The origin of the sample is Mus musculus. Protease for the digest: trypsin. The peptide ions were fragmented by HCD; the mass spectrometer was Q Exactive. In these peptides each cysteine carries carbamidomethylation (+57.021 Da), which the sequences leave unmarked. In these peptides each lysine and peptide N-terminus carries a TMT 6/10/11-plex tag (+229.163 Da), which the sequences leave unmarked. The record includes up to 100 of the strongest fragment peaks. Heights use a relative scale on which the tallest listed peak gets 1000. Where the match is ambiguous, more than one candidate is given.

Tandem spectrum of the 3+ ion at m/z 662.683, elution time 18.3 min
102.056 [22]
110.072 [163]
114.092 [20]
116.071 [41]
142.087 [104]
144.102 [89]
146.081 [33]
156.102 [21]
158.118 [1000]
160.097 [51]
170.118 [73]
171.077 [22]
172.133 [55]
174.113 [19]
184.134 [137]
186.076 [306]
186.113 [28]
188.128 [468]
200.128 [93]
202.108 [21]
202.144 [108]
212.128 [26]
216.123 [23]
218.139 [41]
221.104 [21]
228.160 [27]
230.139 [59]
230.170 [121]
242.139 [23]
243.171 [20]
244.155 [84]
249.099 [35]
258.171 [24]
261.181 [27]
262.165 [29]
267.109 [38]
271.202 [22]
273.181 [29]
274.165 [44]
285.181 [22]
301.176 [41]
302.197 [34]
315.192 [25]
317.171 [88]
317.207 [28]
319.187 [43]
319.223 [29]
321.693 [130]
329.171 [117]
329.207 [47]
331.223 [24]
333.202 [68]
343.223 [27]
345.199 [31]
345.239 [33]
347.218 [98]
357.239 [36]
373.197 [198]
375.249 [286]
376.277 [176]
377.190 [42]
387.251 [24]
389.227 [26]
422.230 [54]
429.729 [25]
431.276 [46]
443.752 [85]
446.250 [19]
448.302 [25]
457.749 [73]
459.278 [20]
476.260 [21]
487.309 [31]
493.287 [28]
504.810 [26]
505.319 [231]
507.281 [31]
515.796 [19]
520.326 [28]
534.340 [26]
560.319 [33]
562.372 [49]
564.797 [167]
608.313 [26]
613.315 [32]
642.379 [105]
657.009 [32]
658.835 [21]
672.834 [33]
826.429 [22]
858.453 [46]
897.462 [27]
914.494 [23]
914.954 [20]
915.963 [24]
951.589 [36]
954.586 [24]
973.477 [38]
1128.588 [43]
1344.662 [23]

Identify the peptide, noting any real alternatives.
DREVNAVDSEHEK
How sure: 99%

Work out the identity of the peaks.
{"102.06": "Imm-E", "110.07": "Imm-H", "230.17": "tag ion", "244.16": "y2-H2O++", "321.69": "y3++", "345.20": "b1", "376.28": "y1", "422.23": "b5++", "429.73": "y5++", "457.75": "b6++", "487.31": "y2-H2O", "505.32": "y2", "507.28": "b7++", "564.80": "b8++", "608.31": "b9++", "613.32": "b3-NH3", "642.38": "y3", "657.01": "precursor-NH3+++", "672.83": "b10++", "826.43": "b5-NH3", "858.45": "y5", "897.46": "b6-NH3", "914.49": "b6", "973.48": "y6", "1128.59": "b8", "1344.66": "b10"}

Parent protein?
Insulin-degrading enzyme (Ide, Q9JHR7), residues 180 to 192.

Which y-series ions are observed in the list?
y1, y2, y3, y5 and y6.

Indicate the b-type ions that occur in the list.
b1, b5, b6, b7, b8, b9 and b10.

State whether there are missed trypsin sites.
missed=1; after R2.